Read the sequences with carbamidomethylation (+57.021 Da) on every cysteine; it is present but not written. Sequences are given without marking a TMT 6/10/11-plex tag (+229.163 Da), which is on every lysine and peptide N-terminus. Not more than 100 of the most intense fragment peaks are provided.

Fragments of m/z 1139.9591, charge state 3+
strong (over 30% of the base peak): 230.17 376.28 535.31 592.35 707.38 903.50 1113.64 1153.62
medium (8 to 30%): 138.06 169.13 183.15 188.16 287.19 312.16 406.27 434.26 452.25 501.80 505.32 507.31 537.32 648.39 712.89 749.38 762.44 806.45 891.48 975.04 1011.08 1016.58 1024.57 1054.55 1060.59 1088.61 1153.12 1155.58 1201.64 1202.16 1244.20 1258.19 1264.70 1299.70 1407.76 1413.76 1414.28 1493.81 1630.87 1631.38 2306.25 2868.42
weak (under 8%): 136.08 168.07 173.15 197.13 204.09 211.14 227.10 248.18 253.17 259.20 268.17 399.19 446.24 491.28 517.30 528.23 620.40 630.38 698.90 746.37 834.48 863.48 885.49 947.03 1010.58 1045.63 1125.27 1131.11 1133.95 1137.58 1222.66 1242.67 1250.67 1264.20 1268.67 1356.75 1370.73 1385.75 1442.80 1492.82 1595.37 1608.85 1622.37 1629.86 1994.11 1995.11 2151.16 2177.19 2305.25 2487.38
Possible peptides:
  GFTINEYTIRPLGVTGVAGEPLPVDSEK (99%)
Mods: only the fixed ones
Molecular formula: C149[13C]8H251N35[15N]2O47
Calculated monoisotopic mass: 3416.8597 Da
Precursor error: -1.2 ppm
Share of listed intensity explained: 79%
Backbone bonds with an ion: 22 of 27
Organism: Homo sapiens
What each peak is: 136.08 immonium Y, 169.13 int(PV-CO), 183.15 int(PL-CO), 197.13 int(PV), 211.14 int(PL), 227.10 int(EP), 230.17 whole tag, 253.17 y2(2+), 259.20 a1, 268.17 int(PLG), 287.19 b1, 312.16 int(PVD), 376.28 y1, 399.19 int(PVDS), 406.27 a2, 434.26 b2, 452.25 y6(2+), 505.32 y2, 507.31 a3, 517.30 b3-H2O, 528.23 int(PVDSE), 535.31 b3, 592.35 y3, 620.40 a4, 630.38 b4-H2O, 648.39 b4, 707.38 y4, 712.89 b10(2+), 762.44 b5, 806.45 y5, 863.48 a6, 885.49 y6-H2O, 891.48 b6, 903.50 y6, 975.04 b16(2+), 1016.58 y7, 1024.57 b17(2+), 1054.55 b7, 1088.61 b19(2+), 1113.64 y8, 1133.95 parent-H2O(3+), 1137.58 b8-H2O, 1153.12 b20(2+), 1153.62 b20(2+) iso1, 1155.58 b8, 1201.64 b21(2+), 1242.67 y9, 1250.67 b9-H2O, 1258.19 b22(2+), 1264.20 y22(2+), 1264.70 y22(2+) iso1, 1268.67 b9, 1299.70 y10, 1370.73 y11, 1385.75 y24(2+), 1407.76 b10-NH3, 1413.76 b25(2+), 1492.82 y26(2+), 1994.11 y18, 1995.11 y18 iso1, 2305.25 b20, 2306.25 b20 iso1

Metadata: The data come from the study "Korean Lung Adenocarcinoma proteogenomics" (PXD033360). Derived from Homo sapiens. The sample: material: lung tissue; clinical group: never-smoker lung adenocarcinoma without EGFR or ALK alteration; extract: tryptic peptides, high-pH reversed-phase fraction, global proteome; fraction: 2. The proteins had been digested by trypsin. The peptide ions were fragmented by HCD; the mass spectrometer was Q Exactive.